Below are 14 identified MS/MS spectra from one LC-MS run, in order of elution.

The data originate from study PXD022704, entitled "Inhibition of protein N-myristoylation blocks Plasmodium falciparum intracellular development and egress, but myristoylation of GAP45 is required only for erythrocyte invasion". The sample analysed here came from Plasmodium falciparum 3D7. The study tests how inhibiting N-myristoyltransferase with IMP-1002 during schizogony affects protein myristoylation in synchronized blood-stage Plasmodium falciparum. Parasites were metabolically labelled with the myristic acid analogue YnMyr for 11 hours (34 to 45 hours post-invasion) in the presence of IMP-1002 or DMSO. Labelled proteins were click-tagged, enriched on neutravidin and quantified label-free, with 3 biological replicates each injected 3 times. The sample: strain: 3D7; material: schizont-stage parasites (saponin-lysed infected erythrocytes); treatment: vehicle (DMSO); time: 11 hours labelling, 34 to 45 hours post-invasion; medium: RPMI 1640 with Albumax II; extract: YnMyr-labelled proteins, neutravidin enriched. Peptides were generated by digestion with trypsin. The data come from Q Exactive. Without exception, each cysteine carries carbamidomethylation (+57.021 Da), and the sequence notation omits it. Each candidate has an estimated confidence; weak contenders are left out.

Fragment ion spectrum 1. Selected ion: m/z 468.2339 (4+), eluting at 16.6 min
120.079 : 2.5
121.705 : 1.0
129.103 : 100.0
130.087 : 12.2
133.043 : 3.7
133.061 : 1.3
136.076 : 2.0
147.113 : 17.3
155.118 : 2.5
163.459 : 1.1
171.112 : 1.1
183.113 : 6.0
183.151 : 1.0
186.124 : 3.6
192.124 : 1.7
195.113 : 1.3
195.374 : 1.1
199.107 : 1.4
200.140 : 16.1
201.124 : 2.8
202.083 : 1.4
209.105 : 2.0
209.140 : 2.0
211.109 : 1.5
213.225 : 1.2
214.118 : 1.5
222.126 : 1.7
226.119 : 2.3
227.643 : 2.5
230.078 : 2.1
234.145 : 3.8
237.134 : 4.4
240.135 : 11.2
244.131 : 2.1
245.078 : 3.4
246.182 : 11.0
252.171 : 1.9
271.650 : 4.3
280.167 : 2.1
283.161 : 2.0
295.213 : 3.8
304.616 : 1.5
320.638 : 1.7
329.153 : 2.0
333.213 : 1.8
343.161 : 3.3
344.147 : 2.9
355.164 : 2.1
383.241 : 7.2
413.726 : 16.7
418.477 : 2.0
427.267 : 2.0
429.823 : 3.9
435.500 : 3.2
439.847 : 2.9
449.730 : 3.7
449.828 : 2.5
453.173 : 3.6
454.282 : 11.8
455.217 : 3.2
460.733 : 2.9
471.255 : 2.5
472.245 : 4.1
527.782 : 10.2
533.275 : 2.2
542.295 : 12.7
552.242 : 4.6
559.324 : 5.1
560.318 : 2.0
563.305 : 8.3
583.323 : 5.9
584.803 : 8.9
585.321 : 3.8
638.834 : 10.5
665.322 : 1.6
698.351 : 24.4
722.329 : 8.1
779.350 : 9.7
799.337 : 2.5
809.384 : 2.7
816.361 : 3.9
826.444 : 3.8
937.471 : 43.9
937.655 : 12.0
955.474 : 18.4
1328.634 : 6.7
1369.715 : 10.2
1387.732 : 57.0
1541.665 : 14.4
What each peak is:
y1 +K 147.113
y2 +V 246.182
y3 +H 383.241
y3++ 192.124
y4 +A 454.282
y4++ 227.643
y5 +E 583.323
y5+++ 195.113
y6 +D 698.351
y7 +K 826.444
y7++ 413.726
y9++ +VE 527.782
y10++ +N 584.803
y11 +C 1328.634
y12++ +D 722.329
y13++ +N 779.350
b2 +AK 200.140
b4 +IN 427.267
b5 +D 542.295
b5++ 271.650
b7 +CN 816.361
y1-H2O 129.103
y1-NH3 130.087
y5-H2O++ 283.161
y8-H2O 937.471
b2-NH3 183.113
b3-H2O 295.213
b7-NH3 799.337
internal NV-CO 186.124
internal ND-CO 202.083
internal AH 209.105
internal HV-CO 209.140
internal NV 214.118
internal ND 230.078
internal HV 237.134
internal KD 244.131
internal DE 245.078
internal IND 343.161
internal DEAH 453.173
internal KIND 471.255
C(cam) immonium 133.043
Candidates, best first:
  AKINDCNVEKDEAHVK, probability 99%
Modified residues: only the fixed ones
Molecular formula: C77H128N24O28S
Theoretical neutral mass: 1868.9051 Da
Observed mass: 1868.906 Da
Stretches of unproven order: A1-K2, V8-E9

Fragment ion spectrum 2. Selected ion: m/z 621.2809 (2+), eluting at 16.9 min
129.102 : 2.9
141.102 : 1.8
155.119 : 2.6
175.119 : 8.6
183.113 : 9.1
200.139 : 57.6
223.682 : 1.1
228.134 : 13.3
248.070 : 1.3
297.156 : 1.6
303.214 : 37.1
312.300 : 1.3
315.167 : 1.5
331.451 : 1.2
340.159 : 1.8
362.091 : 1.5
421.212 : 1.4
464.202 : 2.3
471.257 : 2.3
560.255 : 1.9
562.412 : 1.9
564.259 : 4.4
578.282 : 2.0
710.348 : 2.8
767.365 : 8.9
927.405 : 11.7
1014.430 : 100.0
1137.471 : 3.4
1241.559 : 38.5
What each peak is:
y1 +R 175.119
y2 +K 303.214
y5 +YED 710.348
y6 +G 767.365
y7 +C 927.405
y7++ 464.202
y8 +S 1014.430
y9++ +I 564.259
b2 +NI 228.134
b3 +S 315.167
b3-H2O 297.156
a2 200.139
precursor 1241.559
internal SC 248.070
Candidates, best first:
  NISCGYEDKR, probability 99%
Modified residues: only the fixed ones
Molecular formula: C50H80N16O19S
Theoretical neutral mass: 1240.5506 Da
Observed mass: 1240.547 Da
Stretches of unproven order: Y6-D8

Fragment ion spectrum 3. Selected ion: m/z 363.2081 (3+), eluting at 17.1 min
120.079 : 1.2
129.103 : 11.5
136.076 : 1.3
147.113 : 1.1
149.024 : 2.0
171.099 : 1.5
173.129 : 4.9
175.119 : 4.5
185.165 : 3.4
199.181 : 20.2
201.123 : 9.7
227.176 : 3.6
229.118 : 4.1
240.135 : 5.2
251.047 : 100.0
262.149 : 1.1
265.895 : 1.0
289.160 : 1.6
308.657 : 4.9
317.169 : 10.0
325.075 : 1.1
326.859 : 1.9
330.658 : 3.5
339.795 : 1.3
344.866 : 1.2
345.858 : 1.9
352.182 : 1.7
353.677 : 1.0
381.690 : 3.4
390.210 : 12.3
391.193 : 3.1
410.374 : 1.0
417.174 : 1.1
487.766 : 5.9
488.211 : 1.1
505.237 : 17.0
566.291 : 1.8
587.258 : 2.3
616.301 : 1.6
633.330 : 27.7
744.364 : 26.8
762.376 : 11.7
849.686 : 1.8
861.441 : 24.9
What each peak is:
y1 +R 175.119
y2 +N 289.160
y3 +T 390.210
y4 +D 505.237
y5 +K 633.330
y5++ 317.169
y6 +E 762.376
y6++ 381.690
y7 +V 861.441
y8++ +I 487.766
b2 +LI 227.176
y4-NH3 488.211
y5-NH3 616.301
y5-NH3++ 308.657
y6-H2O 744.364
a2 199.181
internal VE-CO 201.123
internal VE 229.118
Candidates, best first:
  LIVEKDTNR, probability 99%
Modified residues: none
Molecular formula: C46H82N14O16
Theoretical neutral mass: 1086.6033 Da
Observed mass: 1086.602 Da
Stretches of unproven order: none

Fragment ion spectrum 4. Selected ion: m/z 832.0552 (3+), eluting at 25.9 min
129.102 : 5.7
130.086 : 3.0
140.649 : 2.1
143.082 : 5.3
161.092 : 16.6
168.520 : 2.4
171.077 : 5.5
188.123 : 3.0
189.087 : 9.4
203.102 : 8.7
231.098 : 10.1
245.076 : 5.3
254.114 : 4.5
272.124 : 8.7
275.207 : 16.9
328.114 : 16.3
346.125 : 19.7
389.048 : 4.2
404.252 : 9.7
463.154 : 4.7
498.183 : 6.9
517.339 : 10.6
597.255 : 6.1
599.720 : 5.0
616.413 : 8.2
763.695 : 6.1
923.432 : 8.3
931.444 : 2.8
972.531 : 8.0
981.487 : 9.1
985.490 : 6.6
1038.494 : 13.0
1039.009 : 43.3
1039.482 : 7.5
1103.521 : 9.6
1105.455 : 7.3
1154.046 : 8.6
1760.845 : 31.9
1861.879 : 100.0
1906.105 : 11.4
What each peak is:
y2 +KK 275.207
y3 +E 404.252
y4 +L 517.339
y5 +V 616.413
y8 +NNQ 972.531
y15 1760.845
y16 +T 1861.879
y16++ 931.444
y18++ +DV 1038.494
b2 +TS 189.087
y1-H2O 129.102
y1-NH3 130.086
b2-H2O 171.077
b3-H2O 272.124
a2 161.092
internal TT 203.102
internal TE 231.098
internal ED 245.076
internal TED-H2O 328.114
internal TED 346.125
Candidates, best first:
  TSTEDVTTSNENNENNQVLEKK, probability 90%
Modified residues: none
Molecular formula: C99H164N30O45
Theoretical neutral mass: 2493.1467 Da
Observed mass: 2493.144 Da
Stretches of unproven order: T1-S2, T3-E4, D5-V6, T8-E14, N15-Q17

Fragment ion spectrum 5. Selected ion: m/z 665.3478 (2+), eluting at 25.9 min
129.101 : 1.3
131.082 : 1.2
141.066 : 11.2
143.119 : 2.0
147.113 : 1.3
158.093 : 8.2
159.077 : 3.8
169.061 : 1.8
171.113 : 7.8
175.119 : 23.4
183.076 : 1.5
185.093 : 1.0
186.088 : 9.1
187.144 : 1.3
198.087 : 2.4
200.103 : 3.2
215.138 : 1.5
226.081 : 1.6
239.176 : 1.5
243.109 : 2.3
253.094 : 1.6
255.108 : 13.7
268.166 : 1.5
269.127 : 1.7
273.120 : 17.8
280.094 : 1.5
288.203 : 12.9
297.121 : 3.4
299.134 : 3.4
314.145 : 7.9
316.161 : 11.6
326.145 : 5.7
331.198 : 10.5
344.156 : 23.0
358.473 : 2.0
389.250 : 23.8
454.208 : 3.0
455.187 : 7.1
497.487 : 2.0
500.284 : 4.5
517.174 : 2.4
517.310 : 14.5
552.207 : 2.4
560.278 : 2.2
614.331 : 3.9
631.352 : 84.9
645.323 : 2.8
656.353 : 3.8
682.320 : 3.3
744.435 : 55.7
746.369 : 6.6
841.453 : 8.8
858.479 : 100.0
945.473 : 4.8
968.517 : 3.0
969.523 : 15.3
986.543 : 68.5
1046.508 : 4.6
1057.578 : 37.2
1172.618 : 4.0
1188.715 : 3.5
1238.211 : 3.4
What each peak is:
y1 +R 175.119
y2 +I 288.203
y3 +T 389.250
y4 +Q 517.310
y5 +N 631.352
y6 +L 744.435
y7 +N 858.479
y8 +Q 986.543
y9 +A 1057.578
b2 +GT 159.077
b3 +N 273.120
b4 +A 344.156
y1-NH3 158.093
y4-NH3 500.284
y5-NH3 614.331
y7-NH3 841.453
y8-NH3 969.523
b2-H2O 141.066
b3-H2O 255.108
b4-H2O 326.145
b5-H2O 454.208
b5-NH3 455.187
b7-NH3 682.320
a2 131.082
a4 316.161
internal NA 186.088
internal TI-CO 187.144
internal AQ 200.103
internal TI 215.138
internal QN 243.109
internal NAQ 314.145
Candidates, best first:
  GTNAQNLNQTIR, probability 99%
Modified residues: none
Molecular formula: C53H92N20O20
Theoretical neutral mass: 1328.6797 Da
Observed mass: 1328.681 Da
Stretches of unproven order: G1-T2

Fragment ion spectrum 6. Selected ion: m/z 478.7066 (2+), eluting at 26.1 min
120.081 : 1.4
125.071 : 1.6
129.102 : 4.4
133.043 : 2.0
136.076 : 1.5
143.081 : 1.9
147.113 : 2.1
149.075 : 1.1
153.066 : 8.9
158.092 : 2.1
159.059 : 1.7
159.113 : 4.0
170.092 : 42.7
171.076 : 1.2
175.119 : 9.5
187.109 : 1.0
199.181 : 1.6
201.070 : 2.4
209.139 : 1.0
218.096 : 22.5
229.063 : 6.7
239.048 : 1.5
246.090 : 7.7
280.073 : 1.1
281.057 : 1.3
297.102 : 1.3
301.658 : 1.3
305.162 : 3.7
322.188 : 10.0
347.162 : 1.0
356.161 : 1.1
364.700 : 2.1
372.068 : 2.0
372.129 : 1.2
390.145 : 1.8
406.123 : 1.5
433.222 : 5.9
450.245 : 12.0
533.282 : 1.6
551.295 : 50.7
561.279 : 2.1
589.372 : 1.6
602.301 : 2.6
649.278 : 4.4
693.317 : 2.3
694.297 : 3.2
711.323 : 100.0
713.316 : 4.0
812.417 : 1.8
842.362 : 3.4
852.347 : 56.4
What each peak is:
y1 +R 175.119
y2 +F 322.188
y3 +Q 450.245
y4 +T 551.295
y5 +C 711.323
y5++ 356.161
y6 +M 842.362
b2 +NM 246.090
b3 +C 406.123
y1-NH3 158.092
y2-NH3 305.162
y3-NH3 433.222
y4-H2O 533.282
y5-H2O 693.317
y5-NH3 694.297
y5-H2O++ 347.162
b2-NH3 229.063
a2 218.096
internal CTQ 390.145
F immonium 120.081
C(cam) immonium 133.043
Candidates, best first:
  NMCTQFR, probability 99%
Modified residues: only the fixed ones
Molecular formula: C38H61N13O12S2
Theoretical neutral mass: 955.4004 Da
Observed mass: 955.399 Da
Stretches of unproven order: none

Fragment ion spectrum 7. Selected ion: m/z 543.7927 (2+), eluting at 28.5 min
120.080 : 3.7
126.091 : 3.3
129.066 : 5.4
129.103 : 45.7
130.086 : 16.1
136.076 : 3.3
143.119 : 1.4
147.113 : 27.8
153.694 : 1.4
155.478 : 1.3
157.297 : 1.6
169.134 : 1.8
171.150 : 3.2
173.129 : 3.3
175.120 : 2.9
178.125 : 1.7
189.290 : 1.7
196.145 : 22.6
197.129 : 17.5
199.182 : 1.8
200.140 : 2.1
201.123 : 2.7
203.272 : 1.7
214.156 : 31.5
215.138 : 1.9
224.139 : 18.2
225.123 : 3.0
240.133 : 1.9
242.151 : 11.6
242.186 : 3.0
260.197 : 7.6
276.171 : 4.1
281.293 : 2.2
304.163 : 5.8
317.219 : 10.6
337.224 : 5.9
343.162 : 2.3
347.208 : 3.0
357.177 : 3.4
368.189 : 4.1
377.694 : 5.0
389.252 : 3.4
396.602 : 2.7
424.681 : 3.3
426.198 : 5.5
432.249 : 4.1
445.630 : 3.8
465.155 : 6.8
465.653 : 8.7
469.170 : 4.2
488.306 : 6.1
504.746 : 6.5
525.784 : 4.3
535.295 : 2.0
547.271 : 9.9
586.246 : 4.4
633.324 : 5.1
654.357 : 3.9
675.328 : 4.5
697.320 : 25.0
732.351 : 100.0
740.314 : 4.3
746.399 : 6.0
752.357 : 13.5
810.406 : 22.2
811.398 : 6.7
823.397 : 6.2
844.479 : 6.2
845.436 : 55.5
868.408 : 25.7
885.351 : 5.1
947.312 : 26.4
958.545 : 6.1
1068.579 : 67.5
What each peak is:
y1 +K 147.113
y3 +AV 317.219
y4 +D 432.249
y5 +D 547.271
y6 +Q 675.328
y7 +G 732.351
y8 +I 845.436
b2 +QI 242.151
y1-H2O 129.103
y1-NH3 130.086
b2-H2O 224.139
b2-NH3 225.123
b3-H2O 337.224
b7-H2O 752.357
b8-H2O 823.397
a2 214.156
Candidates, best first:
  QIIGQDDAVK, probability 99%
Modified residues: none
Molecular formula: C46H79N13O17
Theoretical neutral mass: 1085.5717 Da
Observed mass: 1085.571 Da
Stretches of unproven order: Q1-I2, A8-V9

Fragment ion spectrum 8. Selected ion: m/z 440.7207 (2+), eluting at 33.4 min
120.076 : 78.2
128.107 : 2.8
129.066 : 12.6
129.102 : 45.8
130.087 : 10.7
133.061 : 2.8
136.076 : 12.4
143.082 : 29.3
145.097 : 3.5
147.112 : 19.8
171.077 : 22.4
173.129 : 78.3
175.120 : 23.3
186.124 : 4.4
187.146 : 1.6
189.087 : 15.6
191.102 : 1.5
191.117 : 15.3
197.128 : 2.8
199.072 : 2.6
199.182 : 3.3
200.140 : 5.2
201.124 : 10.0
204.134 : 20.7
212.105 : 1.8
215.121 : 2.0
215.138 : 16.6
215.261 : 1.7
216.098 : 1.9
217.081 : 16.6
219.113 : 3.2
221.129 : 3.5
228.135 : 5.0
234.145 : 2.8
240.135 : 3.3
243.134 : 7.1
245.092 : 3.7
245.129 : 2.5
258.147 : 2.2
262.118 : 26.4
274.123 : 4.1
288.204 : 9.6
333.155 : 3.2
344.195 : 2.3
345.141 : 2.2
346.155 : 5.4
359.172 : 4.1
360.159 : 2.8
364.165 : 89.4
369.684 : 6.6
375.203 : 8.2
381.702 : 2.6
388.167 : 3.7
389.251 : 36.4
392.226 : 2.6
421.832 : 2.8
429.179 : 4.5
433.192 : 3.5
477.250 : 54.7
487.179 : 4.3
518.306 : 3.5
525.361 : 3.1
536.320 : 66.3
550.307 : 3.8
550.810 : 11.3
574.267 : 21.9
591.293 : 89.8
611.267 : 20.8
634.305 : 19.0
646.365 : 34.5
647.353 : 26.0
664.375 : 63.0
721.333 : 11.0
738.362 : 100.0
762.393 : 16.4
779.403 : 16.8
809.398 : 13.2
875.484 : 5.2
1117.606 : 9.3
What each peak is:
y1 +K 147.112
y2 +G 204.134
y3 +C 364.165
y4 +I 477.250
y5 +N 591.293
y6 +F 738.362
y6++ 369.684
y7 +A 809.398
b2 +AA 143.082
y1-H2O 129.102
y1-NH3 130.087
y2-H2O 186.124
y3-H2O 346.155
y5-NH3 574.267
y6-NH3 721.333
internal AFN 333.155
internal FNI 375.203
internal NIC 388.167
Candidates, best first:
  AAFNICGK, probability 99%
Modified residues: only the fixed ones
Molecular formula: C38H61N11O11S
Theoretical neutral mass: 879.4273 Da
Observed mass: 879.427 Da
Stretches of unproven order: none

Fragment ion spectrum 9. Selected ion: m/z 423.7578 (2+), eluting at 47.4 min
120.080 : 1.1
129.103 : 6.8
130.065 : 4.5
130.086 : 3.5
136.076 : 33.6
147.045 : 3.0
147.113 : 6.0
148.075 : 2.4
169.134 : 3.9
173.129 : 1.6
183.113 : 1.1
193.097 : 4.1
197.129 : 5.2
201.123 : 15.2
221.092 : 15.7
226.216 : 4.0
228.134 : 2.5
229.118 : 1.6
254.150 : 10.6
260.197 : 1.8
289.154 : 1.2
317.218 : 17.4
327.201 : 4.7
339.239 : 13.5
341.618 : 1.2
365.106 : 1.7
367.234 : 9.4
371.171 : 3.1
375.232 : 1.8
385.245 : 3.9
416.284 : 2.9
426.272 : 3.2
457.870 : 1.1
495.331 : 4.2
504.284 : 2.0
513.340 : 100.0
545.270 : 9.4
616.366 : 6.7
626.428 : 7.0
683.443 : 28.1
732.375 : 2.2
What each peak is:
y1 +K 147.113
y2 +L 260.197
y3 +G 317.218
y4 +V 416.284
y5 +P 513.340
y6 +I 626.428
y7 +G 683.443
b2 +YG 221.092
y1-H2O 129.103
y1-NH3 130.086
a2 193.097
internal PV-CO 169.134
internal PV 197.129
internal PVG 254.150
internal GIPV 367.234
Y immonium 136.076
Candidates, best first:
  YGIPVGLK, probability 99%
Modified residues: none
Molecular formula: C41H67N9O10
Theoretical neutral mass: 845.5011 Da
Observed mass: 845.501 Da
Stretches of unproven order: none

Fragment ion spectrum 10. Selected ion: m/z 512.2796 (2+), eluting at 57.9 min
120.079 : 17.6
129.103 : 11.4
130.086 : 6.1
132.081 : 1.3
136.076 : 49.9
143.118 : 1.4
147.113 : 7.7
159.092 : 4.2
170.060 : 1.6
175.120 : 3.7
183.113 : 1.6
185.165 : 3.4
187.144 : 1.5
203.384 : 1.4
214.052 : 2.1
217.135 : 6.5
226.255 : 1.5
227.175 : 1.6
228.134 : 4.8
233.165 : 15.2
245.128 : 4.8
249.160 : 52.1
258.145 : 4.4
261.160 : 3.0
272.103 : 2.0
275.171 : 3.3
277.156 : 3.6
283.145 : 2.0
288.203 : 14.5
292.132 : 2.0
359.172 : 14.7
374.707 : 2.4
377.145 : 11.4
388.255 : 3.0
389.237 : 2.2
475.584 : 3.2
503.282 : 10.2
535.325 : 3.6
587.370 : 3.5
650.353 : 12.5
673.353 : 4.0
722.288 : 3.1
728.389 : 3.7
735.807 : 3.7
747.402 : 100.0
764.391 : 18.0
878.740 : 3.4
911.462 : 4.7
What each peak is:
y1 +K 147.113
y3 +LE 389.237
y4 +N 503.282
y5 +F 650.353
y6 +P 747.402
b2 +YL 277.156
y1-H2O 129.103
y1-NH3 130.086
y2-H2O 258.145
a2 249.160
internal PF-CO 217.135
internal NL 228.134
internal PF 245.128
internal PFN 359.172
F immonium 120.079
Y immonium 136.076
Candidates, best first:
  YLPFNLEK, probability 98%
Modified residues: none
Molecular formula: C50H74N10O13
Theoretical neutral mass: 1022.5437 Da
Observed mass: 1022.545 Da
Stretches of unproven order: Y1-L2, L6-E7

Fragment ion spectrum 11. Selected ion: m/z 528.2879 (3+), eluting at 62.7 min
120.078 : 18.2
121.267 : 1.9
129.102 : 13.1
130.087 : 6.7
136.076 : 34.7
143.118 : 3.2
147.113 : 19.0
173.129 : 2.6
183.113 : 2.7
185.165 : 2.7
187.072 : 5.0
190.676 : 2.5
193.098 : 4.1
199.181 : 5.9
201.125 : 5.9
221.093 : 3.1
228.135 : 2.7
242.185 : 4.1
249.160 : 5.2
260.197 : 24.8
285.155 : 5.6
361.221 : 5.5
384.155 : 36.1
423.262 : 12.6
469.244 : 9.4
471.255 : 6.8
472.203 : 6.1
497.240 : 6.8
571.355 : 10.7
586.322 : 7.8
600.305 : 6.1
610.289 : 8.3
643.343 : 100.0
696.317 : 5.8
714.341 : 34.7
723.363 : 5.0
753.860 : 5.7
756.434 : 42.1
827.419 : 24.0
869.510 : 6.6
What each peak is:
y1 +K 147.113
y2 +I 260.197
y3 +Y 423.262
y4 +Y 586.322
y5 +G 643.343
y6 +L 756.434
y7 +L 869.510
b4 471.255
b7 +GGE 714.341
b8 +L 827.419
y1-H2O 129.102
y1-NH3 130.087
y2-H2O 242.185
y4-NH3++ 285.155
internal GE 187.072
internal GY-CO 193.098
internal GY 221.093
internal LGG 228.135
internal GYY 384.155
internal LGYY 497.240
Y immonium 136.076
Candidates, best first:
  NKDLGGELLGYYIK, probability 99%
Modified residues: none
Molecular formula: C73H115N17O22
Theoretical neutral mass: 1581.8403 Da
Observed mass: 1581.842 Da
Stretches of unproven order: N1-L4, G5-E7

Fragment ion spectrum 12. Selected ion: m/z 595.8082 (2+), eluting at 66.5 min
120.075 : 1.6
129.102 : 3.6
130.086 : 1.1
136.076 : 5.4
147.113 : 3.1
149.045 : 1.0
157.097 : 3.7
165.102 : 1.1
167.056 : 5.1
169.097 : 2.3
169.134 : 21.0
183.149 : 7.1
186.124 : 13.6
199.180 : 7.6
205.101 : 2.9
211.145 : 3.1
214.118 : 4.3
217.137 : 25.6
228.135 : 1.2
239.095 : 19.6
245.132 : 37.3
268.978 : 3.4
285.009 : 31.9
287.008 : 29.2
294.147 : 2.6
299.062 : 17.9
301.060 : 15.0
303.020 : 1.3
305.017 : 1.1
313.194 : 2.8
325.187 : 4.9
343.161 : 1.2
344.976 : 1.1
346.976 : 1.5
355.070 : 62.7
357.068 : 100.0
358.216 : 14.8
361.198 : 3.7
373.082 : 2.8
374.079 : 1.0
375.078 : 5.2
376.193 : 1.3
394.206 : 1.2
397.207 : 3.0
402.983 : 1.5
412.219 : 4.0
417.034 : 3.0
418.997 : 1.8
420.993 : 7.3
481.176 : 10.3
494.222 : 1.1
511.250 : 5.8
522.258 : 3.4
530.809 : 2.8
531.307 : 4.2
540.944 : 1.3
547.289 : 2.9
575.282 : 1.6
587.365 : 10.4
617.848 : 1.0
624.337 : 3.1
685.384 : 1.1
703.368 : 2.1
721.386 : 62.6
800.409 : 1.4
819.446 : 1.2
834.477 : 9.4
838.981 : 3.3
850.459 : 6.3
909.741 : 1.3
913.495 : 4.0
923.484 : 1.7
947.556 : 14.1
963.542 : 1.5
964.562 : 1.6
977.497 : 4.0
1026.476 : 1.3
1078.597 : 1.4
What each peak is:
y1 +K 147.113
y2 +M[+15.9949] 294.147
y4 +LD 522.258
y8 977.497
b2 +NV 214.118
y1-H2O 129.102
y1-NH3 130.086
y6-CH4SO 685.384
y7-CH4SO 800.409
y8-CH4SO 913.495
a2 186.124
Candidates, best first:
  NVLDNILDM[+15.9949]K, probability 90%
Modified residues: oxidation on M9
Molecular formula: C50H87N13O18S
Theoretical neutral mass: 1189.6013 Da
Observed mass: 1189.602 Da
Stretches of unproven order: N1-V2, L3-I6, L7-D8
Probably mixed in: LMLIPLNSYK, 2+, precursor 596.34. Ions: b2 245.132, b3 358.216, y3 397.207, y4 511.250, y5 624.337, y6 721.386, y8 947.556, y9 1078.597

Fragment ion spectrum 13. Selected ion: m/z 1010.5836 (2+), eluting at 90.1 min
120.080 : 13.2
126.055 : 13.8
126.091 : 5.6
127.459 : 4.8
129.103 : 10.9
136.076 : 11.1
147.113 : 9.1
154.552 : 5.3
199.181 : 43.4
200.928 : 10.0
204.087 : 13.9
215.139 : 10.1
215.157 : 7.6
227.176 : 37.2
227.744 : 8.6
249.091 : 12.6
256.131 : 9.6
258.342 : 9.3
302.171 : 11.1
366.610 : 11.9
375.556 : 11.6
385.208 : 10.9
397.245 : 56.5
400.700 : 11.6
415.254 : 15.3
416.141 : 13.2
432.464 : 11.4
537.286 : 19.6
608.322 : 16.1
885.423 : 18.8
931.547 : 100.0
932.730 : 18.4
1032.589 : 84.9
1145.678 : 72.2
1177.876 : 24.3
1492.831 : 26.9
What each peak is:
y1 +K 147.113
y5 537.286
y6 +A 608.322
y9 +PLI 931.547
y10 +T 1032.589
y11 +I 1145.678
y14 +TM[+15.9949]V 1492.831
b2 +LI 227.176
b4 +ST 415.254
y1-H2O 129.103
b4-H2O 397.245
a2 199.181
internal TI 215.139
internal TM[+15.9949] 249.091
internal IST 302.171
Candidates, best first:
  LISTITM[+15.9949]VITPLIASTTTK, probability 99%
Modified residues: oxidation on M7
Molecular formula: C90H162N20O29S
Theoretical neutral mass: 2019.1537 Da
Observed mass: 2019.153 Da
Stretches of unproven order: S3-T4, T6-V8, P11-I13, S15-T18

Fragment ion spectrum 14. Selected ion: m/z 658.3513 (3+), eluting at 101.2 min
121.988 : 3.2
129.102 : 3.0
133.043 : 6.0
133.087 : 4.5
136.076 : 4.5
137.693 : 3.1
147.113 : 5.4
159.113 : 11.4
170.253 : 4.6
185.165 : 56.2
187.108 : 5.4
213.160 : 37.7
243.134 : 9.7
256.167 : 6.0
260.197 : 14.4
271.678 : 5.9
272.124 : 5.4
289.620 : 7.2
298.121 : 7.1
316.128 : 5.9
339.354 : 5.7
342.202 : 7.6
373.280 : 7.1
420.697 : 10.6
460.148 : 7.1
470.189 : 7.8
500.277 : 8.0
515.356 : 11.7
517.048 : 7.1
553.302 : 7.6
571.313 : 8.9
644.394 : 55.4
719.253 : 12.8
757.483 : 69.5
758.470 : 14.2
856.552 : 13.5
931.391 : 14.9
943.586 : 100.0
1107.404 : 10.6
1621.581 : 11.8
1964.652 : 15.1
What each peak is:
y1 +K 147.113
y2 +L 260.197
y3 +I 373.280
y5 +AA 515.356
y6 +E 644.394
y7 +I 757.483
y8 +V 856.552
y9 +S 943.586
b2 +LV 213.160
b3 +E 342.202
b7 931.391
y1-H2O 129.102
a2 185.165
internal VS-CO 159.113
internal VS 187.108
internal IE 243.134
internal AAI 256.167
internal EAA 272.124
internal EW-H2O 298.121
internal EW 316.128
C(cam) immonium 133.043
Candidates, best first:
  LVEWENCVSVIEAAILK, probability 99%
Modified residues: only the fixed ones
Molecular formula: C89H145N21O27S
Theoretical neutral mass: 1972.0339 Da
Observed mass: 1972.032 Da
Stretches of unproven order: L1-V2, W4-C7